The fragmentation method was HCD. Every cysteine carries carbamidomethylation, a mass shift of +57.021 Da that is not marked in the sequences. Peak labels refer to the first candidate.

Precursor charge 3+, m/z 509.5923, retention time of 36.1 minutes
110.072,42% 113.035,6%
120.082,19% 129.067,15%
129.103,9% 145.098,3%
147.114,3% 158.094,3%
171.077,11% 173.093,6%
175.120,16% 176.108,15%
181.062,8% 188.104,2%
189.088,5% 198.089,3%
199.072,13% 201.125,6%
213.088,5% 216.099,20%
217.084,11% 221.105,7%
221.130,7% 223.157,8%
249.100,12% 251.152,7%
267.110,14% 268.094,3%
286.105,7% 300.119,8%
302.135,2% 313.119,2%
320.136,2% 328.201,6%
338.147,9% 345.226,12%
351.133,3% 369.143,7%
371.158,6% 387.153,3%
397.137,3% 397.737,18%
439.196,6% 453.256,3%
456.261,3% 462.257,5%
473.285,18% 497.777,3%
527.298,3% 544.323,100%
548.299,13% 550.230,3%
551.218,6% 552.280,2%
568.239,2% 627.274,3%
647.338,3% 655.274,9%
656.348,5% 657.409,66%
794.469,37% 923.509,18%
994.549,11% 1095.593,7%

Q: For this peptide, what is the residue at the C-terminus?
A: It is arginine (R).

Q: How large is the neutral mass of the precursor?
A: 1525.755 Da, obtained as 3 × (m/z − 1.00728).

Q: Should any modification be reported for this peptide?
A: None.

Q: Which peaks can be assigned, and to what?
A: y1+ = 175.120 | y3+ = 345.226 | y4+ = 473.285 | y5+ = 544.323 | y6+ = 657.409 | y7+ = 794.469 | y7++ = 397.737 | y8+ = 923.509 | y8++ = 462.257 | y9+ = 994.549 | y9++ = 497.777 | y10+ = 1095.593 | y10++ = 548.299 | b2+ = 216.099 | y1-NH3+ = 158.094 | y3-NH3+ = 328.201 | y4-NH3+ = 456.261 | y5-NH3+ = 527.298 | y8-H2O++ = 453.256 | y12-H2O++ = 647.338 | b2-H2O+ = 198.089 | b2-NH3+ = 199.072 | b3-NH3+ = 286.105 | a2+ = 188.104 | int(TA-CO) = 145.098 | int(TA) = 173.093 | int(SE-CO) = 189.088 | int(SE) = 217.084 | int(HI-CO) = 223.157 | int(EH-H2O) = 249.100 | int(HI) = 251.152 | int(EH) = 267.110 | int(ETA) = 302.135 | int(AEH-H2O) = 320.136 | int(AEH) = 338.147 | int(TAEH) = 439.196 | imm(H) = 110.072

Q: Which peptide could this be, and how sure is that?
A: TNSETAEHIAQGLR
Confidence: confident, 99%
Could also be: nothing close

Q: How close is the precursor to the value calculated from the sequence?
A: The error is +4.3 ppm relative to the theoretical m/z of 509.5901.